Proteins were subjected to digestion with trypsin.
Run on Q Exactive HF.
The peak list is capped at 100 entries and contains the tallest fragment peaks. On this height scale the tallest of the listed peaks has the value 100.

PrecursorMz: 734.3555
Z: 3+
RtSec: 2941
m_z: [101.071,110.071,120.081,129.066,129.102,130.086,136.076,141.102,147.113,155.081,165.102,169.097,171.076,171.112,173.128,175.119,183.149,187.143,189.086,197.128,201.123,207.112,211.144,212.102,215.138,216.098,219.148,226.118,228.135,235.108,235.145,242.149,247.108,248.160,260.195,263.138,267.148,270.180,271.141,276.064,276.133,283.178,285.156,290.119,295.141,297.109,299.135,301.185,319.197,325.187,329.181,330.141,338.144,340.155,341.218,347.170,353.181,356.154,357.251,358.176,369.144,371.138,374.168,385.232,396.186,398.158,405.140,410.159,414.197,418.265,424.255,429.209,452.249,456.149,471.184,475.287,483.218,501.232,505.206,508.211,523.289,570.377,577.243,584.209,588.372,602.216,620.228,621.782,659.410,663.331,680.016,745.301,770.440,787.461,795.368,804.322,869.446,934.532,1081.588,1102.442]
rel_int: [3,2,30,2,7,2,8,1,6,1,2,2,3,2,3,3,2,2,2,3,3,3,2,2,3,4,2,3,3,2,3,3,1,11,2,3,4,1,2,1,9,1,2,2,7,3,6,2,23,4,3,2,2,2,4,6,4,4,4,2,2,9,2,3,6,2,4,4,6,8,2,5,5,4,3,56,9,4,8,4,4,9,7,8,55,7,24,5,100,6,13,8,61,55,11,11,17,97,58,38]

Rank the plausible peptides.
AGSTGMDPSQTSFFQALGVATK
Confidence: 99%

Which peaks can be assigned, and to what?
659.410 [y7] | 934.532 [y9] | 770.440 [y8-NH3] | 475.287 [y5] | 588.372 [y6] | 787.461 [y8] | 1102.442 [b12-H2O] | 120.081 [immonium F] | 620.228 [b7] | 319.197 [y3] | 804.322 [b9] | 248.160 [y2] | 276.133 [internal FQ] | 418.265 [y4] | 505.206 [b6] | 602.216 [b7-H2O] | 295.141 [internal FF] | 129.102 [y1-H2O] | 147.113 [y1] | 299.135 [b4-H2O] | 347.170 [internal FQA] | 414.197 [internal PSQT] | 267.148 [internal FF-CO] | 356.154 [b5-H2O] | 341.218 [internal ALGV] | 405.140 [internal TGMD] | 216.098 [b3] | 501.232 [internal PSQTS] | 207.112 [internal SF-CO] | 101.071 [a2] | 329.181 [internal GVAT] | 201.123 [y4-NH3++] | 171.076 [internal ST-H2O] | 228.135 [internal GVA] | 242.149 [internal ALG] | 385.232 [y8-H2O++] | 130.086 [y1-NH3] | 301.185 [y3-H2O] | 290.119 [internal TGM] | 374.168 [b5] | 235.108 [internal SF] | 171.112 [internal LG] | 129.066 [b2] | 189.086 [internal ST] | 270.180 [internal LGV]

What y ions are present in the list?
y1, y2, y3, y4, y5, y6, y7, y8 and y9.

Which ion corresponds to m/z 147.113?
m/z 147.113 is labelled y1, which refers to the last residue (K), charge 1+.

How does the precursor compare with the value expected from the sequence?
With a calculated m/z of 734.3563, the error comes to -1.1 ppm.

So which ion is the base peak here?
At m/z 659.410 the ion is y7, which denotes the last 7 residues (ALGVATK), charge 1+.